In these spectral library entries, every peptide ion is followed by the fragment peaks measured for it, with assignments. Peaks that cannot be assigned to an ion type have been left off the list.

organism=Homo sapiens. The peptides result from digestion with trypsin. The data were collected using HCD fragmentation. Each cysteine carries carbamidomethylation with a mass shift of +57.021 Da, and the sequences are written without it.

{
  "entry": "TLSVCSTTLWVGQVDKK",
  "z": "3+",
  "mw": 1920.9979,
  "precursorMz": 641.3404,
  "ms2": [[129.102, 29, "y1-H2O"], [159.092, 18, "imm(W)"], [187.144, 100, "a2"], [201.123, 7, "internal LS"], [215.139, 26, "b2"], [275.207, 9, "y2"], [284.160, 7, "b3-H2O"], [302.171, 4, "b3"], [347.139, 4, "internal SVC"], [390.235, 5, "y3"], [489.305, 3, "y4"], [587.336, 2, "y10(2+)"], [674.383, 28, "y6"], [761.390, 15, "y13(2+)"], [773.452, 19, "y7"], [854.442, 10, "y15(2+)"], [959.530, 28, "y8"], [1072.613, 12, "y9"], [1173.662, 10, "y10"], [1274.712, 6, "y11"], [1361.741, 10, "y12"], [1521.774, 5, "y13"]]
}
Estimated confidence: 0.99

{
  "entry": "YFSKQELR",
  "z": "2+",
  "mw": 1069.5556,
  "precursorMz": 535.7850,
  "ms2": [[120.081, 50, "imm(F)"], [136.076, 78, "imm(Y)"], [175.119, 100, "y1"], [283.144, 47, "a2"], [288.203, 22, "y2"], [311.139, 11, "b2"], [380.719, 18, "y6(2+)"], [398.168, 9, "b3"], [399.235, 35, "y3-H2O"], [454.253, 24, "y7(2+)"], [760.430, 88, "y6"], [907.500, 16, "y7"]]
}
Estimated confidence: 0.95

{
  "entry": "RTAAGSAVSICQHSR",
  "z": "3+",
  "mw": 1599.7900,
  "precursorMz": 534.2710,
  "ms2": [[110.071, 43, "imm(H)"], [175.119, 41, "y1"], [201.123, 10, "internal SI"], [262.151, 17, "y2"], [263.641, 9, "b6-H2O(2+)"], [299.159, 13, "b7-H2O(2+)"], [308.164, 7, "b7(2+)"], [344.154, 22, "y5(2+)"], [399.210, 18, "y3"], [400.696, 13, "y6(2+)"], [401.216, 11, "b9(2+)"], [444.211, 18, "y7(2+)"], [457.252, 8, "b5"], [526.275, 20, "b6-H2O"], [527.269, 27, "y4"], [544.284, 33, "b6"], [587.326, 33, "a7"], [615.322, 100, "b7"], [686.394, 21, "a8"], [687.299, 99, "y5"], [714.391, 25, "b8"], [783.414, 22, "b9-H2O"], [800.383, 33, "y6"], [801.423, 37, "b9"], [887.416, 90, "y7"], [914.504, 7, "b10"], [986.487, 11, "y8"], [1074.535, 3, "b11"], [1202.587, 3, "b12"]]
}
Estimated confidence: 0.99

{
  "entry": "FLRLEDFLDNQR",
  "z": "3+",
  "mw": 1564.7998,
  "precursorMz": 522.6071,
  "ms2": [[120.081, 100, "imm(F)"], [175.119, 15, "y1"], [233.164, 9, "a2"], [303.177, 4, "y2"], [323.170, 2, "y5(2+)"], [387.710, 4, "b6(2+)"], [400.194, 4, "y3-NH3"], [417.220, 30, "y3"], [417.259, 4, "b3"], [515.220, 6, "y4-NH3"], [532.247, 73, "y4"], [645.330, 27, "y5"], [653.331, 6, "y10(2+)"], [659.387, 6, "b5"], [709.871, 6, "y11(2+)"], [774.413, 73, "b6"], [792.398, 4, "y6"], [893.489, 3, "a7"], [903.468, 2, "b7-H2O"], [907.422, 2, "y7"], [921.482, 34, "b7"]]
}
Estimated confidence: 0.99

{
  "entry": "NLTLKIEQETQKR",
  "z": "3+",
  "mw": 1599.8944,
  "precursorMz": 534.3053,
  "ms2": [[175.119, 24, "y1"], [187.144, 21, "internal LT-CO"], [200.139, 100, "a2"], [215.139, 11, "internal LT"], [228.134, 18, "b2"], [242.186, 8, "internal LK"], [266.664, 6, "y4(2+)"], [303.214, 5, "y2"], [311.171, 5, "b3-H2O"], [329.182, 4, "b3"], [343.234, 4, "internal TLK"], [386.208, 4, "y6-H2O(2+)"], [395.214, 4, "y6(2+)"], [431.272, 6, "y3"], [456.318, 10, "internal LTLK"], [458.596, 7, "y11(3+)"], [496.291, 8, "y12(3+)"], [516.278, 15, "y8(2+)"], [532.320, 22, "y4"], [580.325, 47, "y9(2+)"], [636.867, 28, "y10(2+)"], [661.363, 18, "y5"], [678.385, 7, "y11-H2O(2+)"], [687.391, 75, "y11(2+)"], [743.931, 8, "y12(2+)"], [789.421, 24, "y6"], [900.452, 4, "y7-H2O"], [901.444, 5, "y7-NH3"], [918.463, 46, "y7"], [1013.539, 2, "y8-H2O"], [1014.523, 4, "y8-NH3"], [1031.547, 45, "y8"], [1142.623, 1, "y9-NH3"], [1159.641, 11, "y9"]]
}
Estimated confidence: 0.99

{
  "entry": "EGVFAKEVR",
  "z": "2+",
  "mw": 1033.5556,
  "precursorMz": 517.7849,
  "ms2": [[120.080, 52, "imm(F)"], [175.118, 18, "y1"], [187.071, 48, "b2"], [274.187, 40, "y2"], [286.139, 19, "b3"], [301.684, 7, "y5(2+)"], [375.219, 50, "y6(2+)"], [403.229, 21, "y3"], [424.752, 13, "y7(2+)"], [453.263, 23, "y8(2+)"], [508.779, 62, "parent-H2O(2+)"], [531.324, 51, "y4"], [602.361, 82, "y5"], [749.428, 100, "y6"], [848.496, 8, "y7"], [905.518, 7, "y8"]]
}
Estimated confidence: 0.99